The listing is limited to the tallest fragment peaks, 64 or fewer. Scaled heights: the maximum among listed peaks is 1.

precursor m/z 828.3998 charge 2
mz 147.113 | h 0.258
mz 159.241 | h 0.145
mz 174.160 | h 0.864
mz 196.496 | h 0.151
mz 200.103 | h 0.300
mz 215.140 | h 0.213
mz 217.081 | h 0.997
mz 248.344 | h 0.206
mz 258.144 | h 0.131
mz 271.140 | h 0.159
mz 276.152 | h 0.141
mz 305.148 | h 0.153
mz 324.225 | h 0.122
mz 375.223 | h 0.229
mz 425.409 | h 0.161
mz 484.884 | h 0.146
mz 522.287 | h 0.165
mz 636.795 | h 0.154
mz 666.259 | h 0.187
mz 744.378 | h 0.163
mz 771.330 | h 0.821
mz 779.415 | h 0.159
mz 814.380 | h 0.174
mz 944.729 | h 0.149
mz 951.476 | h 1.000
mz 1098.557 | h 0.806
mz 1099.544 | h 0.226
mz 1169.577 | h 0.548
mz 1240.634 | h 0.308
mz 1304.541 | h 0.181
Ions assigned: 147.11 -> y1, 200.10 -> internal-AQ, 217.08 -> b2, 258.14 -> y2-18, 271.14 -> internal-AQA, 276.15 -> y2, 375.22 -> y3, 522.29 -> y4, 779.42 -> y7, 951.48 -> y9, 1098.56 -> y10, 1169.58 -> y11, 1240.63 -> y12
Peptide candidates: {"SEAQAAFGDGSLFVEK": "99%"}
PTMs: none
Molecular formula: C73H110N18O26
Matched intensity: 55%
Backbone bonds with an ion: 10 of 15
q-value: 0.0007
Observed mass: 1654.785 Da
Peptide ends: one end was not made by the enzyme

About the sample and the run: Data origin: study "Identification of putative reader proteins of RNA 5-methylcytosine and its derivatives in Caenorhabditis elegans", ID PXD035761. Source species: Caenorhabditis elegans. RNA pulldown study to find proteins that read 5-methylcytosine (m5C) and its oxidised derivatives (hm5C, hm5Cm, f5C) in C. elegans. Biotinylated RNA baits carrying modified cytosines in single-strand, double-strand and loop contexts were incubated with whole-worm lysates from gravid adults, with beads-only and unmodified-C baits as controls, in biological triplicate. Sample details: material: whole worm lysate, RNA bait pulldown; time: gravid adult; medium: NGM plates with E. coli HB101. The protease used was trypsin. Instrument = Q Exactive. Fragment peaks have been charge-reduced to 1+ wherever their charge could be determined.